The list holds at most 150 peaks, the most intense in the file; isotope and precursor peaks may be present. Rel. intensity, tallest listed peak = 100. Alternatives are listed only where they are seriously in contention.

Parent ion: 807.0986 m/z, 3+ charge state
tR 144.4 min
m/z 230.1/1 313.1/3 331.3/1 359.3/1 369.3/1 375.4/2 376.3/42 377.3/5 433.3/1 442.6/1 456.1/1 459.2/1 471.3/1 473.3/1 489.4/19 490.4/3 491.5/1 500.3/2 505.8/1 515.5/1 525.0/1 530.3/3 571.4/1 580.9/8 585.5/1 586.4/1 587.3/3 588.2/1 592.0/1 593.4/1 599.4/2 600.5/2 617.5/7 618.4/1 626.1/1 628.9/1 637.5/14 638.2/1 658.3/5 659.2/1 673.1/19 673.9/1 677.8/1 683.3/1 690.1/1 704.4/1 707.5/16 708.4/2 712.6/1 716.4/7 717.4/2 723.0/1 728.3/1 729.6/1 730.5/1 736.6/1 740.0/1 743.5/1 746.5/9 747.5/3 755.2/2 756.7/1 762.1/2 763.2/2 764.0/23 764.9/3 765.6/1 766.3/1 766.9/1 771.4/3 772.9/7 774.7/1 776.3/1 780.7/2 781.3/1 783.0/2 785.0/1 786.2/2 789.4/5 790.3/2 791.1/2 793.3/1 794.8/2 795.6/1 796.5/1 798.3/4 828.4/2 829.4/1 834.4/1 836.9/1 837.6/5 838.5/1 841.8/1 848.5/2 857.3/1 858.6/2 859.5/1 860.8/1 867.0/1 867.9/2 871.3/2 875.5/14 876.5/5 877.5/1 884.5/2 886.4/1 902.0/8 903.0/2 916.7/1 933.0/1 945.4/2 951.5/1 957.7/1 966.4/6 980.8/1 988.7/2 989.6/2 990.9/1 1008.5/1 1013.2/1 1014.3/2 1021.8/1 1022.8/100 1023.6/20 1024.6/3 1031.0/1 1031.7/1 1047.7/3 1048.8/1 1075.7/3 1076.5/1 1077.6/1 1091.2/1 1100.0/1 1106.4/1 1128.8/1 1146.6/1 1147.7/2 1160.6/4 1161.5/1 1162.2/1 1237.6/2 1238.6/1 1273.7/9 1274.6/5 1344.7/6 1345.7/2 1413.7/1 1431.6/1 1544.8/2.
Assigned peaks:
- 376.3: y_1 +K(+229.16)
- 489.4: y_2 +L
- 617.5: y_3 +Q
- 746.5: y_4 +E
- 875.5: y_5 +E
- 988.7: y_6 +L
- 1075.7: y_7 +S
- 530.3: b_3 +(+229.16)-NAD
- 789.4: b_5 +MQ
- 1160.6: b_8 +EEL
- 580.9: b_8^2
- 1273.7: b_9 +I
- 637.5: b_9^2
- 1344.7: b_10 +A
- 673.1: b_10^2
- 716.4: b_11^2 +S
- 772.9: b_12^2 +L
- 837.6: b_13^2 +E
- 902.0: b_14^2 +E
- 1022.8: b_16^2 +QL
- 771.4: b_5-H2O
- 707.5: b_11-H2O^2
- 764.0: b_12-H2O^2
- 377.3: y_1 13C
- 490.4: y_2 13C
- 618.4: y_3 13C
- 747.5: y_4 13C
- 790.3: b_5 13C
- 876.5: y_5 13C
- 1076.5: y_7 13C
- 1161.5: b_8 13C
- 1274.6: b_9 13C
- 1345.7: b_10 13C
Putative IDs:
1. (+229.16)-NADMQEELIASLEEQLK(+229.16): 99%
PTMs: a TMT 6/10/11-plex tag on the N-terminus and a TMT 6/10/11-plex tag on K17
Chemical formula: C98[13C]8H177N23[15N]2O36S
Theoretical neutral mass: 2418.2718 Da
Precursor error: +0.9 ppm
Matched intensity: 67%
Cleavages seen: 11 of 16
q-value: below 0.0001
Protein: Pogo transposable element with ZNF domain (POGZ, Q7Z3K3)
Residues: 1342-1358
Residues the ladder does not order: N1-D3, M4-Q5, E6-L8

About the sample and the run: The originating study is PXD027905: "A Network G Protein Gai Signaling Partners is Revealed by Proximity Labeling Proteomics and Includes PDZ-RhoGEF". The sample derives from Homo sapiens. Peptides were generated by digestion with trypsin. The fragmentation method was CID, and the measurements were made on Orbitrap Fusion. Low-resolution MS/MS; allow 0.5 m/z on fragment masses.